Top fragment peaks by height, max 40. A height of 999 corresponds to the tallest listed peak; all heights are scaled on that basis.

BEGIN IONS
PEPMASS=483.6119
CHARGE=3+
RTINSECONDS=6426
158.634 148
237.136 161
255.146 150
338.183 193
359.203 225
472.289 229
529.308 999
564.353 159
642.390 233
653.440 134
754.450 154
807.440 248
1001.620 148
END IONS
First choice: VHTILQDLGLSPR
Estimated probability: 0.99
Elemental formula: C64H109N19O19
Monoisotopic mass: 1447.8147 Da
Error: -0.6 ppm
Bond coverage: 7 of 12
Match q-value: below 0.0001
Source protein: Hexokinase-3 (Hk3, Q3TRM8)
Location: 363-375
Observed mass: 1447.814 Da
Order taken from the database: V1-H2, Q6-D7, S11-R13
Peaks accounted for: 237.136: b2 | 255.146: y2-NH3 | 338.183: b3 | 359.203: y3 | 472.289: y4 | 529.308: y5 | 564.353: b5 | 642.390: y6 | 807.440: b7

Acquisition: Species sampled: Mus musculus. The protease here was trypsin. Acquisition details: instrument Orbitrap Exploris 480, fragmentation HCD.